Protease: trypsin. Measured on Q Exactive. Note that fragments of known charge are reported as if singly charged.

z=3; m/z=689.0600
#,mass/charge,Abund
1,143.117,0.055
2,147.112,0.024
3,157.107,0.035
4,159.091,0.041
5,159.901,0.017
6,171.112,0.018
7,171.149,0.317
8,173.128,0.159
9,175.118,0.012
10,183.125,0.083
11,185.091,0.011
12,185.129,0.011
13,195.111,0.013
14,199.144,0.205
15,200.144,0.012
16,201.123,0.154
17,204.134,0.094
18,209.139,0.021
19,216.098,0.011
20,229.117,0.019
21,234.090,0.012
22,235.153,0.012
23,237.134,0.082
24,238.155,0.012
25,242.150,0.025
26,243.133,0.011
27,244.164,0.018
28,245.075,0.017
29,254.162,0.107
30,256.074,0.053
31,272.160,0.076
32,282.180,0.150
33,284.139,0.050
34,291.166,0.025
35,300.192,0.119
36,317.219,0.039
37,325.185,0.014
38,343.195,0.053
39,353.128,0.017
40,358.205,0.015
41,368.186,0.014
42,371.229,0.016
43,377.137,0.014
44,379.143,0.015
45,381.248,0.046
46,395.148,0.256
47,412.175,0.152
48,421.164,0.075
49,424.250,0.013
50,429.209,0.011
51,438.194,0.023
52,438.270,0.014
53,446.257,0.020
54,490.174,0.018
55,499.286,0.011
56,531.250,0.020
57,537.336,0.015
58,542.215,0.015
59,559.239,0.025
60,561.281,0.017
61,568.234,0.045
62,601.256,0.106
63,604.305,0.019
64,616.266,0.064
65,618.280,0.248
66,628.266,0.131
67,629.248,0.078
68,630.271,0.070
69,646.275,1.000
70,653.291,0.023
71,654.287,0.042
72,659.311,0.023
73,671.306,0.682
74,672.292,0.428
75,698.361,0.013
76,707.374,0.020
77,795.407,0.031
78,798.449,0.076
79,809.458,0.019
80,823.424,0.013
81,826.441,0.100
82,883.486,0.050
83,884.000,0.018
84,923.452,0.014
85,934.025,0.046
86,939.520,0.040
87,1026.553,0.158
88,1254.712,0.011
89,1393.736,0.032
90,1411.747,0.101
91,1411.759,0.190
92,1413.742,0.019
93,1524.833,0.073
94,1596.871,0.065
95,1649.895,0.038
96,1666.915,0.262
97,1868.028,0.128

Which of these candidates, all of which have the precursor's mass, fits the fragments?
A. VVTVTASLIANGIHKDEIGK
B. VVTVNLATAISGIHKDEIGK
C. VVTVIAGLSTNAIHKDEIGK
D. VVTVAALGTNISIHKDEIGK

Chosen: D (VVTVAALGTNISIHKDEIGK).

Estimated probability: 99%
Peak annotations: {"y1": 147.11, "a2": 171.15, "b2": 199.14, "y2": 204.13, "internal VAA": 242.15, "internal TVA": 272.16, "b3-H2O": 282.18, "b3": 300.19, "y3": 317.22, "internal TVAA": 343.20, "internal VTVA": 371.23, "b4-H2O": 381.25, "y4": 446.26, "y5": 561.28, "y15²⁺": 798.45, "y7": 826.44, "y17²⁺": 883.49, "y18²⁺": 934.03, "y8": 939.52, "y9": 1026.55, "y13-H2O": 1393.74, "y13": 1411.76, "y14": 1524.83, "y16-NH3": 1649.90, "y16": 1666.92}